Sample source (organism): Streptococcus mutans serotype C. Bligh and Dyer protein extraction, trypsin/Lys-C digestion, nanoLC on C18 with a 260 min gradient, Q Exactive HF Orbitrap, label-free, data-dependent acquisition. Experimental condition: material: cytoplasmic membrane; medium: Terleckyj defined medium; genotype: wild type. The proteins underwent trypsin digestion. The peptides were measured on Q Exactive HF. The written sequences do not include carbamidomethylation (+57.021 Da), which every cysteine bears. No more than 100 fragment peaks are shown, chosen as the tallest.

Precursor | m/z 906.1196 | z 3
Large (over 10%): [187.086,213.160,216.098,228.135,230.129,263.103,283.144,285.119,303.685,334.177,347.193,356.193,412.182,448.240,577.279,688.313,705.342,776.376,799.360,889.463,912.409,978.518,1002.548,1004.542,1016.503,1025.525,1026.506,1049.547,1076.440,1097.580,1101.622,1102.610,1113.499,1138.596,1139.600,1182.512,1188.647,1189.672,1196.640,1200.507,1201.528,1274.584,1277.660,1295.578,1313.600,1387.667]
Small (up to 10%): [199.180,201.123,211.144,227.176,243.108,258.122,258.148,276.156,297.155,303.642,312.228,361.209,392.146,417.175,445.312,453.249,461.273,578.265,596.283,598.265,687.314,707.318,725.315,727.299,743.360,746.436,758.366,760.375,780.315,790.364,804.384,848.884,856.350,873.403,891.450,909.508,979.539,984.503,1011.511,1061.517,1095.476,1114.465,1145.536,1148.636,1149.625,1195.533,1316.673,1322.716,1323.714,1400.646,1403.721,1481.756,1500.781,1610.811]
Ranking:
1. LGYFDEMKESLSQSVILAQETAEK, confident, 99%
Calculated monoisotopic mass: 2715.3313 Da
Share of listed intensity explained: 54%
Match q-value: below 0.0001
Protein's organism: Streptococcus mutans
Peak labels: IL-CO internal at 199.180; SL internal at 201.123; VI internal at 213.160; SQ internal at 216.098; IL internal at 227.176; y2-H2O at 258.148; FD internal at 263.103; y2 at 276.156; b3 at 334.177; y3 at 347.193; FDE internal at 392.146; y4 at 448.240; y5 at 577.279; b5-H2O at 578.265; b5 at 596.283; y6-NH3 at 688.313; y6 at 705.342; b6-H2O at 707.318; b6 at 725.315; y7-H2O at 758.366; y7 at 776.376; b14-H2O^2+ at 799.360; b15-H2O^2+ at 848.884; b7 at 856.350; y8 at 889.463; y9 at 1002.548; b19-H2O^2+ at 1061.517; b9-H2O at 1095.476; y10 at 1101.622; b9 at 1113.499; b10-H2O at 1182.512; y11 at 1188.647; b10 at 1200.507; b11-H2O at 1295.578; b11 at 1313.600; b12 at 1400.646; y13 at 1403.721